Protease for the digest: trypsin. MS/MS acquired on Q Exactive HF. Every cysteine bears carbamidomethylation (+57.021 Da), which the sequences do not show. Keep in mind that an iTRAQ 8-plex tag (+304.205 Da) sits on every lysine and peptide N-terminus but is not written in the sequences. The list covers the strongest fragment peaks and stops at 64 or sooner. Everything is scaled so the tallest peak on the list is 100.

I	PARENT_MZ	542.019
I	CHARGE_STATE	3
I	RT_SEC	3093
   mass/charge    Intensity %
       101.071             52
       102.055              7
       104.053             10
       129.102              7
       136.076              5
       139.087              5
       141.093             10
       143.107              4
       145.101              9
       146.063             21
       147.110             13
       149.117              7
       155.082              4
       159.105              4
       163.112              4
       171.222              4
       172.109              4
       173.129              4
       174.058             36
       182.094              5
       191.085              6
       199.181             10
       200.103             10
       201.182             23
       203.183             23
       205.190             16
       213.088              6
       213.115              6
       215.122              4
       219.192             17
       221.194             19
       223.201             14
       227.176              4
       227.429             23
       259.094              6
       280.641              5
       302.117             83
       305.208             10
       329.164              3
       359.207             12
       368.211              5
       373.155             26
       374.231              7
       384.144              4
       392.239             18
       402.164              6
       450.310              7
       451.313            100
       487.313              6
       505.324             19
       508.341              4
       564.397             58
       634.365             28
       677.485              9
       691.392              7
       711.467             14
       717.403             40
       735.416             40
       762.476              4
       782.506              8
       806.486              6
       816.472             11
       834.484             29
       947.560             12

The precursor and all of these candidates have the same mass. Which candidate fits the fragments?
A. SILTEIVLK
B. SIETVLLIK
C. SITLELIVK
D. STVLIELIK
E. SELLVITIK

Option B. b and y ions matched to peaks: 4 for A, 9 for B, 3 for C, 5 for D and 4 for E.

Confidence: confident, 99%
Explained peaks:
- 451.313: y1
- 564.397: y2
- 677.485: y3
- 392.239: b1
- 505.324: b2
- 634.365: b3
- 735.416: b4
- 834.484: b5
- 947.560: b6
- 487.313: b2-18
- 717.403: b4-18
- 816.472: b5-18
- 806.486: a5
- 102.055: E immonium
- 305.208: cleaved tag